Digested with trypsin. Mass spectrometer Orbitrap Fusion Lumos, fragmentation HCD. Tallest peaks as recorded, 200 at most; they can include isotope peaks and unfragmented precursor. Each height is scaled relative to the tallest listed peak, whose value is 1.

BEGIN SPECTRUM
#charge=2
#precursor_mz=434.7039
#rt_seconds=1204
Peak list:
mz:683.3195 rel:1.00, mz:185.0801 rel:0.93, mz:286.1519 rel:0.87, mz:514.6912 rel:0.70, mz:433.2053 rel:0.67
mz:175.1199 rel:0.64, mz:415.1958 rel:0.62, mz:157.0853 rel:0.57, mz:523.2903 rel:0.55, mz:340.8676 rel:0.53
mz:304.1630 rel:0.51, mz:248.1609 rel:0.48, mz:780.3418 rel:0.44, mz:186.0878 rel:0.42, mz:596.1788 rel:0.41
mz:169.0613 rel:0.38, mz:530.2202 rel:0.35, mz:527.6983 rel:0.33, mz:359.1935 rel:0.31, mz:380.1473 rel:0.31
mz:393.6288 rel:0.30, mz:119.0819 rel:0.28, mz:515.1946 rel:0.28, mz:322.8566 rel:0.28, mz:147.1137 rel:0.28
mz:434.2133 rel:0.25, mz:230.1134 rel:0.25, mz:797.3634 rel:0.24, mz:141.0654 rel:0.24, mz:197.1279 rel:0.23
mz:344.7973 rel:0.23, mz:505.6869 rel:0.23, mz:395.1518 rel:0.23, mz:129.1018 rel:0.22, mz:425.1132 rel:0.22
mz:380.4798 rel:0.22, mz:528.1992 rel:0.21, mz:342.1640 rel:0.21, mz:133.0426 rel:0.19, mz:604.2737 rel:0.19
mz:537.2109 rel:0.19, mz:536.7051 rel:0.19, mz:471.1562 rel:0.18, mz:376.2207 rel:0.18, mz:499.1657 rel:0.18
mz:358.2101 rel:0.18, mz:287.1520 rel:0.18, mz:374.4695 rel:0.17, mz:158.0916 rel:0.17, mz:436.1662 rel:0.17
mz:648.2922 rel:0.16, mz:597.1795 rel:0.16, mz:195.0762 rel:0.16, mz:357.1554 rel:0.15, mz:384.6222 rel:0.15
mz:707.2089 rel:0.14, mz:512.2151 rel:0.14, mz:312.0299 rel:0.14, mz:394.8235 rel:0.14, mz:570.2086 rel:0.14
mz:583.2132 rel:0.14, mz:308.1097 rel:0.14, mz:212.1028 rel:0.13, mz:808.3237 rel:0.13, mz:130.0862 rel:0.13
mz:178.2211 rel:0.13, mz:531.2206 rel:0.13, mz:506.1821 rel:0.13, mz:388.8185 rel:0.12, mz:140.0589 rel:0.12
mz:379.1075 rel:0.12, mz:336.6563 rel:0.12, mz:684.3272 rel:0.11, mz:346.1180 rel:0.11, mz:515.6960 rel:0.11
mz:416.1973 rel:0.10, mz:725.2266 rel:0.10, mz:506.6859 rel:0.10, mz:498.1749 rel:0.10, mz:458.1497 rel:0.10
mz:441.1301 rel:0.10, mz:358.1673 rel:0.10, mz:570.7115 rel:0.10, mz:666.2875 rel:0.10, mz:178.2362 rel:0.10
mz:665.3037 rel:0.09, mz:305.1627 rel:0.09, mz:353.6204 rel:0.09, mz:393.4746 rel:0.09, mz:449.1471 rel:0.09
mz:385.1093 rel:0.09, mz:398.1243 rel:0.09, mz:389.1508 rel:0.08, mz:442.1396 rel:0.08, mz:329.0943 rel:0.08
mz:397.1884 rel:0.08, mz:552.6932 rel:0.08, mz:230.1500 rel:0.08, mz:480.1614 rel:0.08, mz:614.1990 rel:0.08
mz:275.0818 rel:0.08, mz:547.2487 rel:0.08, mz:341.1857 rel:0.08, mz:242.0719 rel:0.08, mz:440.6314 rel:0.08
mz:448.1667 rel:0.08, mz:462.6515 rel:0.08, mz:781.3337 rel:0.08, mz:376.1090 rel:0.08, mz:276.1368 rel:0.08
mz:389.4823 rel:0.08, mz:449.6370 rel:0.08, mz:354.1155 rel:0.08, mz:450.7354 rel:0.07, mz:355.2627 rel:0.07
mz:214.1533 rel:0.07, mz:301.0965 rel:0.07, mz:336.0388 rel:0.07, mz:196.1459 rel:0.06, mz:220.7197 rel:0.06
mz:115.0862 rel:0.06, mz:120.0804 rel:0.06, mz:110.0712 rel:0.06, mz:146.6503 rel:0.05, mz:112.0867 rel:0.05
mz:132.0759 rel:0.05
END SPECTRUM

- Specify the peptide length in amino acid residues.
  It contains 7 residues.

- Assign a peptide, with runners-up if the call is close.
  #1 ANC(cam)FQTK, 0.99

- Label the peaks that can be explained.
  immonium F (120.0804), y(1)-H2O (129.1018), y(1)-NH3 (130.0862), immonium C(cam) (133.0426), y(1) (147.1137), a(2) (158.0916), b(2)-NH3 (169.0613), b(2) (186.0878), y(2)-H2O (230.1500), y(2) (248.1609), b(3)-NH3 (329.0943), y(5)(2+) (342.1640), b(3) (346.1180), y(3)-H2O (358.2101), y(3)-NH3 (359.1935), y(3) (376.2207), internal C(cam)FQ (436.1662), y(4) (523.2903), internal C(cam)FQT (537.2109), y(5)-H2O (665.3037), y(5)-NH3 (666.2875), y(5) (683.3195), y(5) 13C (684.3272), y(6)-NH3 (780.3418), y(6) (797.3634)

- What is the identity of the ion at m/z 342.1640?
  That peak, m/z 342.1640, is y(5)(2+): the last 5 residues (CFQTK), charge 2+.

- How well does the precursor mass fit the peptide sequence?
  The theoretical m/z is 434.7027, which gives an error of +2.7 ppm.

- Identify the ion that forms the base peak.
  That peak, m/z 683.3195, is y(5): the last 5 residues (CFQTK), charge 1+.

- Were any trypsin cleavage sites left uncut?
  No, none.